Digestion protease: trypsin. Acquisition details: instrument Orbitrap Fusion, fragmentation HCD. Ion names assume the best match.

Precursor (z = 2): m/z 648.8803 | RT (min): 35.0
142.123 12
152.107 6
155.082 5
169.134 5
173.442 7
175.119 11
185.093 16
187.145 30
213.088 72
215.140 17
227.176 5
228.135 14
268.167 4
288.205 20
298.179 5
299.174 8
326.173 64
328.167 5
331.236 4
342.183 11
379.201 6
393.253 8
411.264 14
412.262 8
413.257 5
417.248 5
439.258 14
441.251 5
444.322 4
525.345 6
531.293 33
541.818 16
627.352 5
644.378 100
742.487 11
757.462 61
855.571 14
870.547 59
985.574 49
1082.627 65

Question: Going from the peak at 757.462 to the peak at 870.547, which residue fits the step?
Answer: Gap of 113.085 observed, consistent with residue mass 113.084 for leucine or isoleucine (L/I).

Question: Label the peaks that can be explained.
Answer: 175.119 is y1, 185.093 is internal PD-CO, 187.145 is a2, 213.088 is internal PD, 215.140 is b2, 227.176 is internal LI, 228.135 is internal LN, 288.205 is y2, 326.173 is internal PDL, 417.248 is y3, 439.258 is internal PDLI, 531.293 is y4, 541.818 is y9^2+, 627.352 is y5-NH3, 644.378 is y5, 757.462 is y6, 870.547 is y7, 985.574 is y8, 1082.627 is y9

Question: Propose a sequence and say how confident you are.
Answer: LTPDLILNELR (near certain)

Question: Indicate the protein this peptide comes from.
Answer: Beta-eliminating lyase (ltaE, D5RDS2), residues 112 to 122.

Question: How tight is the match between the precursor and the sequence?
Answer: From the calculated m/z, 648.8797, an error of +0.9 ppm follows.

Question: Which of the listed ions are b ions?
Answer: b2.